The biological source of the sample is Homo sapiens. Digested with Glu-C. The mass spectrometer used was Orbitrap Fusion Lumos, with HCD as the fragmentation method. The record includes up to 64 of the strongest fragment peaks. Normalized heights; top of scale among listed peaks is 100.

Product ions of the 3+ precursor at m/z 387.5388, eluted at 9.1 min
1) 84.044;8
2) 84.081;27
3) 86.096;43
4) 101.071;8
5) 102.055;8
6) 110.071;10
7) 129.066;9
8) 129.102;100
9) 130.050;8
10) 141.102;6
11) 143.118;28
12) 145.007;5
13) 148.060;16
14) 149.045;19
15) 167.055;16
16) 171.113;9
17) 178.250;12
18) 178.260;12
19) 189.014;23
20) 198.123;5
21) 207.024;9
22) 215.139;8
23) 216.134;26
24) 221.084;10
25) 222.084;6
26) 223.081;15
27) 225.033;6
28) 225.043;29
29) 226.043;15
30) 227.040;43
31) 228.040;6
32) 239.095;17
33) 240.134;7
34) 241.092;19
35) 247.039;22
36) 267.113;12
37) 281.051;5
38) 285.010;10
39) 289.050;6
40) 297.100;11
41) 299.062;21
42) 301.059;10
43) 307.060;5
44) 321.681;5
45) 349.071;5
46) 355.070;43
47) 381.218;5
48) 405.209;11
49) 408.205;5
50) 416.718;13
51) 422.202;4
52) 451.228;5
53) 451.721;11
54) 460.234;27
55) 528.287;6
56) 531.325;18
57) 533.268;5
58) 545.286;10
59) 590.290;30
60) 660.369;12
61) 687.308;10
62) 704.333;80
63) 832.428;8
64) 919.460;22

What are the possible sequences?
AGISKNGQTRE
Reliability: firm, 99%

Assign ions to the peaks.
- y1, 148.06
- y3, 405.21
- y4, 533.27
- y5, 590.29
- y6, 704.33
- y7, 832.43
- y7²⁺, 416.72
- y8, 919.46
- y8²⁺, 460.23
- y10²⁺, 545.29
- b2, 129.07
- y1-H2O, 130.05
- y6-NH3, 687.31
- y7-NH3²⁺, 408.21
- y8-H2O²⁺, 451.23
- y8-NH3²⁺, 451.72
- a2, 101.07
- Imm-E-H2O, 84.04
- Imm-K-NH3, 84.08
- Imm-L/I, 86.10
- Imm-E, 102.06

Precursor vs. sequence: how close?
Calculated m/z: 387.5388; error: 0.0 ppm.